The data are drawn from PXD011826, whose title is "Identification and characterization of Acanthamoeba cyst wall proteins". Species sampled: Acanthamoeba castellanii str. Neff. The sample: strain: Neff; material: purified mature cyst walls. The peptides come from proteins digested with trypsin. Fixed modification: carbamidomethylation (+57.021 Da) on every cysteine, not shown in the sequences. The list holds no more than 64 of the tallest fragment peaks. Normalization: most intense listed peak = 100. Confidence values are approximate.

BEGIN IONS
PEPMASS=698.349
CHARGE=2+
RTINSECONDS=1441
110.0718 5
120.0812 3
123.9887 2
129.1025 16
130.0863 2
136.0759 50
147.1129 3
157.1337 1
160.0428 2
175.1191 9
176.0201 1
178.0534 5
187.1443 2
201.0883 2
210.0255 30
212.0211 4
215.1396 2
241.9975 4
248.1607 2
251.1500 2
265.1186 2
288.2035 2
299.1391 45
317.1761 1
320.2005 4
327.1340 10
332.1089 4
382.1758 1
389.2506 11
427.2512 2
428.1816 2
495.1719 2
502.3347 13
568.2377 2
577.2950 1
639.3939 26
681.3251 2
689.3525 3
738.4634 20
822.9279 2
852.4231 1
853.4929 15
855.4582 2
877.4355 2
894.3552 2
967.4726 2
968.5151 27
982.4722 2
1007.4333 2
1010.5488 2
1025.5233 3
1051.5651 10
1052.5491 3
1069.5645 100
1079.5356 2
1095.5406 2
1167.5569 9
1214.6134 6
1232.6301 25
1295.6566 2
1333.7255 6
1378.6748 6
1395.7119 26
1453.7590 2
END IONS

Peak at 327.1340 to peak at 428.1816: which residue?
Observed 101.0476, residue mass 101.0477, matched to threonine (T).

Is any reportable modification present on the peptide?
No modification to report.

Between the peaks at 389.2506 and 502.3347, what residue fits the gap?
Observed 113.0841, residue mass 113.0841, matched to leucine or isoleucine (L/I).

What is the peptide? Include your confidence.
YYTDDVHLTIR (0.99)

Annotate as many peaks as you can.
175.12 (y1); 288.20 (y2); 389.25 (y3); 502.33 (y4); 639.39 (y5); 320.20 (y5^2); 738.46 (y6); 853.49 (y7); 427.25 (y7^2); 968.52 (y8); 1069.56 (y9); 1232.63 (y10); 327.13 (b2); 428.18 (b3); 894.36 (b7); 1214.61 (y10-H2O); 299.14 (a2); 187.14 (int. LT-CO); 215.14 (int. LT); 251.15 (int. HL); 265.12 (int. YT); 332.11 (int. TDD); 495.17 (int. YTDD); 110.07 (imm H); 136.08 (imm Y)

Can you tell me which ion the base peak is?
You are looking at y9 at m/z 1069.5645, which corresponds to the last 9 residues (TDDVHLTIR), charge 1+.